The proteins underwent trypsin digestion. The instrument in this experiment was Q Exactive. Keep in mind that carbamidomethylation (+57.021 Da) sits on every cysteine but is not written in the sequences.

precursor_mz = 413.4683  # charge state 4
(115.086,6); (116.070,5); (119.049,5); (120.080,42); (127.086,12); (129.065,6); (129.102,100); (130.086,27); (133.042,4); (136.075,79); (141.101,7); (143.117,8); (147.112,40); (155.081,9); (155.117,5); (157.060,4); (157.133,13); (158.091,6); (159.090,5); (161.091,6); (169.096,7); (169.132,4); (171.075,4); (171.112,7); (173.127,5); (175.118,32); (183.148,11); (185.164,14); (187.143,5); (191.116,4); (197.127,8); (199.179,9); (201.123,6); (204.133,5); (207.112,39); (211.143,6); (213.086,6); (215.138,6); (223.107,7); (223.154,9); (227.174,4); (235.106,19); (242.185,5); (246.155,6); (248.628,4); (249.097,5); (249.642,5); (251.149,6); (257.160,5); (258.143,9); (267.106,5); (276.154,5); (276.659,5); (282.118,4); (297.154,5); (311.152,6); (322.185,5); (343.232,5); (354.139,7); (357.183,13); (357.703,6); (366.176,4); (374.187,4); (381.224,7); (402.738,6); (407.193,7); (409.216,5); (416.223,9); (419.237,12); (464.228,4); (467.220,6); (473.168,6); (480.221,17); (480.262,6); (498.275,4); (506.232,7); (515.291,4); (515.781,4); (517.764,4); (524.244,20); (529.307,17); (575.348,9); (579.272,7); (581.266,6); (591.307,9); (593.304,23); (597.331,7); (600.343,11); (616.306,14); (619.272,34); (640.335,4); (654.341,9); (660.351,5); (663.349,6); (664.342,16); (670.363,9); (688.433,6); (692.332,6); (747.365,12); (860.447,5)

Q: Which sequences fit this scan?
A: IEHGSPAVIKPDMEK
Confidence: secure, 99%

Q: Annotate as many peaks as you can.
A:
129.102,y1-18
130.086,y1-17
147.112,y1
215.138,a2
258.143,y2-18
276.154,y2
311.152,b6^2
374.187,y6^2
407.193,y3
480.262,y8^2
506.232,b5-18
515.781,y9^2
524.244,b5
619.272,y5
664.342,a7
692.332,b7
747.365,y6
860.447,y7

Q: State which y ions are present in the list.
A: y1, y2, y3, y5, y6, y7, y8 and y9.

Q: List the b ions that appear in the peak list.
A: b5, b6 and b7.